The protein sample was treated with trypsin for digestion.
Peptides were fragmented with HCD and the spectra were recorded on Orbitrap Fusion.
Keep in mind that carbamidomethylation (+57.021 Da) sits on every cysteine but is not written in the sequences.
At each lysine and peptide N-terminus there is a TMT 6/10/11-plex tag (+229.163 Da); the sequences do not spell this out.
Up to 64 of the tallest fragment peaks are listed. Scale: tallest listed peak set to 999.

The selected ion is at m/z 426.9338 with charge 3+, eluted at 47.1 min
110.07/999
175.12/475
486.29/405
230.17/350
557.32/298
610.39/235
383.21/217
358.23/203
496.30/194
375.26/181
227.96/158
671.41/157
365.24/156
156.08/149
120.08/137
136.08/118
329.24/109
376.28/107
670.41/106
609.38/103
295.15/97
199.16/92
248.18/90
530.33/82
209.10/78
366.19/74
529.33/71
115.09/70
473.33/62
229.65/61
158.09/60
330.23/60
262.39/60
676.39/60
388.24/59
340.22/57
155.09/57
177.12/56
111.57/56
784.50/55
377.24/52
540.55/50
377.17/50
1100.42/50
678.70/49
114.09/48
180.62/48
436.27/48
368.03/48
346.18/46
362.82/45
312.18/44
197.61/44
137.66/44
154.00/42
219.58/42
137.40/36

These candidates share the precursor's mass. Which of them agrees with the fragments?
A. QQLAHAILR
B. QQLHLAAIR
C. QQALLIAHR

C: QQALLIAHR. b and y ions that find a matching peak: 6 for A, 4 for B and 9 for C.

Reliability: confident
Peaks accounted for: imm(H) at 110.07, y1-17 at 158.09, y1 at 175.12, AH internal at 209.10, cleaved tag at 230.17, y2-17 at 295.15, y2 at 312.18, a1 at 330.23, b1 at 358.23, y3-17 at 366.19, y3 at 383.21, b2 at 486.29, y4 at 496.30, a3 at 529.33, b3 at 557.32, y5 at 609.38, b4 at 670.41